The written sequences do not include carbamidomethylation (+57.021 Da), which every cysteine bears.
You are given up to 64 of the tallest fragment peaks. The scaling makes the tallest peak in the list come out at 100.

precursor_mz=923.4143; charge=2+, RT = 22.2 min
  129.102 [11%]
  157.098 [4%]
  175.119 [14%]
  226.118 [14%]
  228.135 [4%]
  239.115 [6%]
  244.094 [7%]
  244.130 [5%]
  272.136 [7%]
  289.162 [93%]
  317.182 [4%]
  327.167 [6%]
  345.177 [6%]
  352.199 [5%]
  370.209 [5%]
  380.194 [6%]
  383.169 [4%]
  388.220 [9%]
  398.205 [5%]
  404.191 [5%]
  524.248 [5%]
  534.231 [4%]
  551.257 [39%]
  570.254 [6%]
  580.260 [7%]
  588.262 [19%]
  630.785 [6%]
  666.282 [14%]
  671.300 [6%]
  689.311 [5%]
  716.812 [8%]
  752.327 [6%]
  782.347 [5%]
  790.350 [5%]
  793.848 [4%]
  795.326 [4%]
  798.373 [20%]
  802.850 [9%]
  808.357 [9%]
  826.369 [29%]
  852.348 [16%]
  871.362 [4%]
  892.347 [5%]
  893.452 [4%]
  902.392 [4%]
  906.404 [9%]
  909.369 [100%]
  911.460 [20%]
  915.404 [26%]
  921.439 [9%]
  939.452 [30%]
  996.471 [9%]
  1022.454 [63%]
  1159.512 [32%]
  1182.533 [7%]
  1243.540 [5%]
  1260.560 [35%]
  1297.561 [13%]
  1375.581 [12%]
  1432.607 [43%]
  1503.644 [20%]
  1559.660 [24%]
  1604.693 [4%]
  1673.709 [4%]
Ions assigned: 175.119 y1, 226.118 int. ATA-H2O, 228.135 int. LGG, 239.115 int. TH, 244.094 int. AGD, 244.130 int. ATA, 272.136 y2-NH3, 289.162 y2, 352.199 int. THL, 404.191 y3, 534.231 y4-NH3, 551.257 y4, 580.260 y10++, 630.785 y11++, 666.282 y5, 716.812 y13++, 752.327 y14++, 793.848 y15-H2O++, 795.326 y6, 802.850 y15++, 852.348 y7, 892.347 y8-NH3, 909.369 y8, 1022.454 y9, 1159.512 y10, 1243.540 y11-NH3, 1260.560 y11, 1375.581 y12, 1432.607 y13, 1503.644 y14, 1604.693 y15
Rank 1: [Acetyl]-KATAGDTHLGGEDFDNR
Estimated confidence: probable, 90%
PTMs: acetylation on the N-terminus
Formula: C76H116N24O30
Precursor mass error: -8.1 ppm
Measured neutral mass: 1844.814 Da
Residues the ladder does not order: K1-A2

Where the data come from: The origin of the sample is Homo sapiens. Experimental condition: clinical group: histologically normal; time: adult; material: natural killer cells; extract: basic reversed-phase peptide fractionation; method: basic reversed-phase fractionation, LTQ Orbitrap Elite; fraction: 03. Fragmentation: HCD.